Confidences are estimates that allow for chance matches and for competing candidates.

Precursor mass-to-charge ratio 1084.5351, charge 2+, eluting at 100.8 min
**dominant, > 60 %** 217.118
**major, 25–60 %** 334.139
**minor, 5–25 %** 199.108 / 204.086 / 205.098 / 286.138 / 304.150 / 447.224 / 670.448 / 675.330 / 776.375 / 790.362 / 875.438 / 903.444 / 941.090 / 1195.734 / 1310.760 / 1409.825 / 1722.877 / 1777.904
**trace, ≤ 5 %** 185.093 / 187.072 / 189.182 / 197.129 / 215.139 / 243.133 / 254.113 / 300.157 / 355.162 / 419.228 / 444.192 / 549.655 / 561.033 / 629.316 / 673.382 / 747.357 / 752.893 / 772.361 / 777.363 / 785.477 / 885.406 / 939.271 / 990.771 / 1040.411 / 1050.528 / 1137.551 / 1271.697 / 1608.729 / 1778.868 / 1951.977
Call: FGEILDDLKPSC(cam)VGFVSSPT (secure, 99%)
Mass error: +2.3 ppm
Matched intensity: 57%
Cleavages seen: 9 of 19
Protein: Alcohol dehydrogenase 3 (GL50803_003861, E2RU89)
Protein positions: 34-53
Termini: one end was not made by the enzyme
Order not fixed by the main ion series: F1-G2, L5-D6, K9-V16, P19-T20
Matched peaks: internal PS (185.093) | internal GE (187.072) | y2-18 (199.108) | b2 (205.098) | internal EI-28 (215.139) | y2 (217.118) | internal EI (243.133) | y3-18 (286.138) | internal GEI (300.157) | y3 (304.150) | b3 (334.139) | a4 (419.228) | internal PSC(cam)V (444.192) | b4 (447.224) | b6 (675.330) | b7-18 (772.361) | b7 (790.362) | b8 (903.444) | b16 (1777.904)

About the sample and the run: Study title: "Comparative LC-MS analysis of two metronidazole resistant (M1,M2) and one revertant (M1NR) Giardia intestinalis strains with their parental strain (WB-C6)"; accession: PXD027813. Sample source (organism): Giardia lamblia ATCC 50803. Sample details: material: trophozoite cells; medium: TYI-S-33; strain: WB-C6; genotype: parental, metronidazole sensitive. Proteins were proteolysed with trypsin. Instrument: Q Exactive Plus (fragmentation by HCD).